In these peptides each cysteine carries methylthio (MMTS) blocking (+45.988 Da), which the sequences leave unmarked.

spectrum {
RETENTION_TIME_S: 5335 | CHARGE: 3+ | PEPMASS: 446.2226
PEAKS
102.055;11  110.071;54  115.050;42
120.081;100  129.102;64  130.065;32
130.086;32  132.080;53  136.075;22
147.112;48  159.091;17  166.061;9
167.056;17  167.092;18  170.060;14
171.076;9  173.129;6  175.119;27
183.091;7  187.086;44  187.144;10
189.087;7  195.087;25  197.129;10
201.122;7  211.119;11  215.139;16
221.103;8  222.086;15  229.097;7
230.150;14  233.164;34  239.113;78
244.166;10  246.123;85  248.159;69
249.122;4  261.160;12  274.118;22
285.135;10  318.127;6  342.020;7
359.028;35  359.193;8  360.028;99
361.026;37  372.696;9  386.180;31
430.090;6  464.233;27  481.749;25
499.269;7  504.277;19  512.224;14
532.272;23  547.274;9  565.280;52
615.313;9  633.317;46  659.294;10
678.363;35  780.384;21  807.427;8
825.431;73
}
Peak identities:
m/z 147.112: y1 +K
m/z 248.159: y2 +T
m/z 464.233: y4 +SE
m/z 565.280: y5 +T
m/z 678.363: y6 +I
m/z 825.431: y7 +F
m/z 481.749: y8(2+) +H
m/z 532.272: y9(2+) +T
m/z 274.118: b2 +SW
m/z 512.224: b4 +TH
m/z 659.294: b5 +F
m/z 129.102: y1-18
m/z 130.086: y1-17
m/z 230.150: y2-18
m/z 359.193: y3-18
m/z 547.274: y5-18
m/z 807.427: y7-18
m/z 246.123: a2
m/z 171.076: internal-TS-18
m/z 187.144: internal-IT-28
m/z 189.087: internal-TS
m/z 197.129: internal-IT-18
m/z 211.119: internal-TH-28
m/z 215.139: internal-IT
m/z 221.103: internal-TH-18
m/z 233.164: internal-FI-28
m/z 239.113: internal-TH
m/z 261.160: internal-FI
m/z 285.135: internal-HF
m/z 318.127: internal-TSE
m/z 386.180: internal-THF
m/z 102.055: imm. E
m/z 110.071: imm. H
m/z 120.081: imm. F
m/z 159.091: imm. W
Best match: SWTHFITSETK
Conf.: 0.99
Mass error: +0.0 ppm
Intensity explained: 62%
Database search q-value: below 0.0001
Protein: Casein kinase II subunit alpha' (CKA2, P19454)
Species: Saccharomyces cerevisiae
Observed mass: 1335.646 Da

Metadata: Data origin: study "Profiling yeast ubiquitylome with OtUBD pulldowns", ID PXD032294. Sample source (organism): Saccharomyces cerevisiae. The sample was digested using trypsin. The data come from Q Exactive.